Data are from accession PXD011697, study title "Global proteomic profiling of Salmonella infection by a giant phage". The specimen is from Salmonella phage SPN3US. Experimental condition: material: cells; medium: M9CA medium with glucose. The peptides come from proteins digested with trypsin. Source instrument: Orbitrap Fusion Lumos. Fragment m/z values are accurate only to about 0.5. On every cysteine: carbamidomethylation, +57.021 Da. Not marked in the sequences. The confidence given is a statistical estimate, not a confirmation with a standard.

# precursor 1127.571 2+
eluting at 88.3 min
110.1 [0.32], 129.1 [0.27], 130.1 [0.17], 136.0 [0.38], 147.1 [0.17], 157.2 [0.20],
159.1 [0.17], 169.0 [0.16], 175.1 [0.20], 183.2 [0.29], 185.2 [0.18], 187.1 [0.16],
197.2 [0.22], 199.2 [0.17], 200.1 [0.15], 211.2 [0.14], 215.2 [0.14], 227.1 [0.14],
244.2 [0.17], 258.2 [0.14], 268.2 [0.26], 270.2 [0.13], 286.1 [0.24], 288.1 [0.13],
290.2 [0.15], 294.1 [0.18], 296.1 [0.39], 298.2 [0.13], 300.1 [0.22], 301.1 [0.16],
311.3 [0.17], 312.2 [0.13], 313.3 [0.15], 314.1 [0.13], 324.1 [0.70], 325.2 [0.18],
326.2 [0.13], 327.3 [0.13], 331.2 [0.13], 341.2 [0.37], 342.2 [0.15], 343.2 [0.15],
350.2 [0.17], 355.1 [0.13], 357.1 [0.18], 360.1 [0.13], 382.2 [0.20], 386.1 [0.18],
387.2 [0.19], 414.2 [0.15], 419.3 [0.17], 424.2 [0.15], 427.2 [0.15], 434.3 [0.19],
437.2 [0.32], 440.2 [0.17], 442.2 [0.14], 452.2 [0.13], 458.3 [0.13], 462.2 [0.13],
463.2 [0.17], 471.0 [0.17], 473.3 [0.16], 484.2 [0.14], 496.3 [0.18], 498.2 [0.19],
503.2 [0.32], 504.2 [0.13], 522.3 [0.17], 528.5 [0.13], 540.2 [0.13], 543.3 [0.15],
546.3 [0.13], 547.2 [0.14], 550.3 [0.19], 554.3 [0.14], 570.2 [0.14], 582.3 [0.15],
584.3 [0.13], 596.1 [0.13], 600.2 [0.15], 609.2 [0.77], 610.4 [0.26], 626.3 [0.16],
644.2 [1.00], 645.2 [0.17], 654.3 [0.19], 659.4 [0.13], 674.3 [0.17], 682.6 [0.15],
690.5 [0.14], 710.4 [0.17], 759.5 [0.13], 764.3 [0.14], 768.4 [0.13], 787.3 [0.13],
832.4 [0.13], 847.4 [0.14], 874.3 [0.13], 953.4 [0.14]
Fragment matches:
- 147.1: y1 +K
- 434.3: y4 +TGE
- 644.2: y6 +PL
- 324.1: b2 +HW
- 437.2: b3 +L
- 550.3: b4 +L
- 710.4: b5 +C
- 129.1: y1-18
- 626.3: y6-18
- 419.3: b3-18
- 296.1: a2
- 522.3: a4
- 159.1: immonium W
- 645.2: y6 M+1
Peptide call: HWLLCINNDTIMVPLTGEK
Probability: 0.99
Modified residues: only the fixed ones | Formula: C100H160N26O29S2 | Calculated monoisotopic mass: 2253.1286 Da | Explained intensity: 22% | Bond coverage: 7 of 18 | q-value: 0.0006 | Protein match: Uncharacterized protein (SPN3US_0232, G5DEX5) | Species: Salmonella phage | Measured neutral mass: 2253.127 Da | Order not fixed by the main ion series: H1-W2, I6-V13, P14-L15, T16-E18